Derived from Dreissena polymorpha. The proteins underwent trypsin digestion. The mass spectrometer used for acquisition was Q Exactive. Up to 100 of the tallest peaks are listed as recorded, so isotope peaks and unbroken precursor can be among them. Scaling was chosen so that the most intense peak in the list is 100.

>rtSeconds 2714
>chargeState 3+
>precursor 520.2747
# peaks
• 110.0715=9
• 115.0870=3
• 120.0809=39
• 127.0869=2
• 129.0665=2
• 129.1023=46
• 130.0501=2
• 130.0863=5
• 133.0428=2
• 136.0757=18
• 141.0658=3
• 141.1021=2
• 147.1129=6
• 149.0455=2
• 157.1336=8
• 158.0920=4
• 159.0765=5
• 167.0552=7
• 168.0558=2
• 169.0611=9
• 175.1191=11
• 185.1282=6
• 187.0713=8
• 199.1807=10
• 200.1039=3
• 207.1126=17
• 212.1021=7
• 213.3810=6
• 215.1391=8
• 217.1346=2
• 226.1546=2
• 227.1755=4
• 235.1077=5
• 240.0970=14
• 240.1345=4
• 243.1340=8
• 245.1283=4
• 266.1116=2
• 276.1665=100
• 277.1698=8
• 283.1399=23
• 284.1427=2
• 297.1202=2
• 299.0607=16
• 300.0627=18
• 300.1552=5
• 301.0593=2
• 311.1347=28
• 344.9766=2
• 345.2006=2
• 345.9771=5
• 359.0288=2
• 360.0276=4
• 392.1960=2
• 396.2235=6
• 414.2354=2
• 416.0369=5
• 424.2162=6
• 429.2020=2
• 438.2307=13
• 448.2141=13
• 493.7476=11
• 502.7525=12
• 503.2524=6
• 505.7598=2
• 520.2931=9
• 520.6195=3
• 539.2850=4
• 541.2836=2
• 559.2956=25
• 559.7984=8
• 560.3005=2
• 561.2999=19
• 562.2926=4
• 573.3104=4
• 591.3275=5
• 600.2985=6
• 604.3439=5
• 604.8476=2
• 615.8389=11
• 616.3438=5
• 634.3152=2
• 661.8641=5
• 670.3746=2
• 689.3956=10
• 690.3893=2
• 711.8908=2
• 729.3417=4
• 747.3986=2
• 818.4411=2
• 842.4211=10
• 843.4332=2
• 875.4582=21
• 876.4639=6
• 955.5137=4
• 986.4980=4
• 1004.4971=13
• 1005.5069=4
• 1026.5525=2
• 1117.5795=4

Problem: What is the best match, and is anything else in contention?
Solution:
* EGAALLEGEKLGDTR - 99%

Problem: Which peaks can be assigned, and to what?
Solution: int. GA (129.07); int. AL-CO (157.13); y1-NH3 (158.09); a2 (159.08); b2-H2O (169.06); y1 (175.12); int. AL (185.13); b2 (187.07); int. LL-CO (199.18); int. GAA (200.10); int. LE-CO (215.14); int. LL (227.18); b3-H2O (240.10); int. LE (243.13); y2 (276.17); y2 13C (277.17); int. LEG (300.16); b4-H2O (311.13); y6++ (345.20); int. KLGD (414.24); b5-H2O (424.22); y8++ (438.23); y4 (448.21); y9-H2O++ (493.75); y9++ (502.75); y9++ 13C (503.25); y10++ (559.30); y10++ 13C (559.80); y10++ 13C2 (560.30); y5 (561.30); y11++ (615.84); y11++ 13C (616.34); y6 (689.40); y7 (818.44); y8 (875.46); y8 13C (876.46); y9-H2O (986.50); y9 (1004.50); y9 13C (1005.51); y10 (1117.58)

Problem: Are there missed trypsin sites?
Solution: Missed sites: 1, after K10.

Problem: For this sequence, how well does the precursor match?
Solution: The mass error is +1.6 ppm, as the calculated m/z is 520.2739.

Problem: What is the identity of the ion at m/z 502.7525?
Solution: mz=502.7525; ion=y9++; description=the last 9 residues (EGEKLGDTR), charge 2+